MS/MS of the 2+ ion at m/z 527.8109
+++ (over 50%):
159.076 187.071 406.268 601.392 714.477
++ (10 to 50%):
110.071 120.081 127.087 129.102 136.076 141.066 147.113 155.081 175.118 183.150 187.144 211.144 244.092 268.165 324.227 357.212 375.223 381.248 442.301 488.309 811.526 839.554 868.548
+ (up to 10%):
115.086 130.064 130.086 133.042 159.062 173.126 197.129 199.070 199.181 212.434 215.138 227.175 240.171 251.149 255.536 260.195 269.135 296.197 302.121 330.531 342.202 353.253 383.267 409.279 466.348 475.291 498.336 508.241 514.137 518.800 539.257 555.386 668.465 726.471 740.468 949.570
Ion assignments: 147.113 is y1, 260.195 is y2, 375.223 is y3, 488.309 is y4, 601.392 is y5, 714.477 is y6, 811.526 is y7, 406.268 is y7²⁺, 868.548 is y8, 187.071 is b2, 244.092 is b3, 129.102 is y1-H2O, 130.086 is y1-NH3, 357.212 is y3-H2O, 159.076 is a2, 518.800 is precursor-H2O²⁺, 127.087 is internal-GP-CO, 155.081 is internal-GP, 183.150 is internal-PL-CO, 199.181 is internal-LL-CO, 211.144 is internal-PL, 227.175 is internal-LL, 268.165 is internal-GPL, 324.227 is internal-PLL, 342.202 is internal-LIS(fo), 381.248 is internal-GPLL
Interpretation: DAGPLLIS(fo)LK
Conf.: 0.90
Other contenders: none in contention
Modified residues: formylation on S8
Molecular formula: C48H83N11O15
Calculated mass: 1053.6070 Da
Bond coverage: 8 of 9
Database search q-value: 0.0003
Protein's organism: Mus musculus
Observed mass: 1053.607 Da

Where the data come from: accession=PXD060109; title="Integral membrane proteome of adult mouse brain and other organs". Species sampled: Mus musculus. The proteins were cleaved with trypsin.